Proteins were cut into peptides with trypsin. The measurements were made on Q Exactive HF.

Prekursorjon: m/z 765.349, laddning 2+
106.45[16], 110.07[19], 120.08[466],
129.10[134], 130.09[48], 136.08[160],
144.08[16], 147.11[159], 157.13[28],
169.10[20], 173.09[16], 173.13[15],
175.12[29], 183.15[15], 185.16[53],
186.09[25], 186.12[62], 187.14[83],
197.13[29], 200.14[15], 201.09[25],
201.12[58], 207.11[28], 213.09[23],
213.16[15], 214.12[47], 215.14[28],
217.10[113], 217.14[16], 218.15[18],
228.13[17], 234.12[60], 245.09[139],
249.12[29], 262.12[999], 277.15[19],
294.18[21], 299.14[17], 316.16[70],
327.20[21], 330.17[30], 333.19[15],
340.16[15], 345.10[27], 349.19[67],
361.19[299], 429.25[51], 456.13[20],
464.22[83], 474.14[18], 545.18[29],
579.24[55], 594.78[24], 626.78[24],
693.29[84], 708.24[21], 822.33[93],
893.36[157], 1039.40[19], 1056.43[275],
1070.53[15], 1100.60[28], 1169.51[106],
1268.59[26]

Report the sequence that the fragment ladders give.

The precursor's neutral mass is 1528.683 Da, given m/z 765.349 and charge 2+.

Starting from water plus a proton (19.018), the y series reads from the C-terminus:
y1 147.11: +128.09 = K
y2 218.15: +71.04 = A
y3 349.19: +131.04 = M
y4 464.22: +115.03 = D
y5 579.24: +115.02 = D
y6 693.29: +114.05 = N
y7 822.33: +129.04 = E
y8 893.36: +71.03 = A
y9 1056.43: +163.07 = Y
y10 1169.51: +113.08 = L/I
y11 1268.59: +99.08 = V
The last y ion falls 261.10 short of MH+, which corresponds to a gap, perhaps F + N

From a start of one proton (1.007), the b ions read from the N-terminal end:
b2 262.12: +261.11 = a gap, perhaps F + N
b3 361.19: +99.07 = V

That gives <gap 261.11>VLYAENDDMAK; these steps do not settle the rest. I and L are not distinguished.

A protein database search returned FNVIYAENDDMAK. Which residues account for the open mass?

- FN: calculated 261.111, observed 261.11
The whole peptide comes to 1528.687 Da, against 1528.683 measured.

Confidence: 99%
Fragment assignments: imm F 120.08, y1-H2O 129.10, y1-NH3 130.09, imm Y 136.08, y1 147.11, AE-CO internal 173.09, VI-CO internal 185.16, NV-CO internal 186.12, y2-H2O 200.14, AE internal 201.09, y2-NH3 201.12, VI internal 213.16, NV internal 214.12, y2 218.15, a2 234.12, b2-NH3 245.09, b2 262.12, IY internal 277.15, NVI internal 327.20, a3 333.19, NDD internal 345.10, y3 349.19, b3 361.19, y4 464.22, ENDD internal 474.14, y5 579.24, y6 693.29, y7 822.33, y8 893.36, y9-NH3 1039.40, y9 1056.43, y10 1169.51, y11 1268.59